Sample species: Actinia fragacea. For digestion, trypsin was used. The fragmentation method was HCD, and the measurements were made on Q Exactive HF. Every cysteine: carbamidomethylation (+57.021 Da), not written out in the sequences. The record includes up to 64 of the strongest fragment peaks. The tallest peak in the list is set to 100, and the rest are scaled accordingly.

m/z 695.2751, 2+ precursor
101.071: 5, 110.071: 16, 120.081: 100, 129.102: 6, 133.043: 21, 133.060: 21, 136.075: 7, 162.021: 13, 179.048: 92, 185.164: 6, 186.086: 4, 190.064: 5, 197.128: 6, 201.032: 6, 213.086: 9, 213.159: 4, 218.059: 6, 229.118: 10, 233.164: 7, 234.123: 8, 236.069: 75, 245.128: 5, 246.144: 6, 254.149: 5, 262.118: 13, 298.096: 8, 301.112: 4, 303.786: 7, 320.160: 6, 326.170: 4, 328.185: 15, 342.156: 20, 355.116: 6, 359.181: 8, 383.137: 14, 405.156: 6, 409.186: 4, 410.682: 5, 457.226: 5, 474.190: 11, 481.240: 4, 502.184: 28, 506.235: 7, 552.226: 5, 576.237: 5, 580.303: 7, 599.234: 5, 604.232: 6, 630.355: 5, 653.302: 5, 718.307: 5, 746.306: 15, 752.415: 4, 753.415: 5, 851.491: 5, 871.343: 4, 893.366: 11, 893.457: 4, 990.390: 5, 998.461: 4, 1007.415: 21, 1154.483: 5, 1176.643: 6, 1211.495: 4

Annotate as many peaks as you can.
179.048 is y1 +C, 236.069 is y2 +G, 383.137 is y3 +F, 342.156 is b3 +FGH, 502.184 is b4 +C, 599.234 is b5 +P, 746.306 is b6 +F, 893.366 is b7 +F, 1007.415 is b8 +N, 1154.483 is b9 +F, 1211.495 is b10 +G, 218.059 is y2-18, 871.343 is y7-17, 990.390 is b8-17, 474.190 is a4, 718.307 is a6, 234.123 is internal FN-28, 245.128 is internal PF, 262.118 is internal FN, 298.096 is internal HC, 355.116 is internal GHC, 405.156 is internal CPF, 409.186 is internal FFN, 506.235 is internal PFFN, 552.226 is internal CPFF, 653.302 is internal PFFNF, 110.071 is Imm-H, 120.081 is Imm-F, 133.043 is Imm-C(cam)

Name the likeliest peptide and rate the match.
FGHCPFFNFGC (high)

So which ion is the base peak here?
The ion observed at m/z 120.081 is Imm-F. It represents the immonium ion of phenylalanine.

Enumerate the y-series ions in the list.
y1, y2 and y3.

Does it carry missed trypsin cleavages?
No missed sites.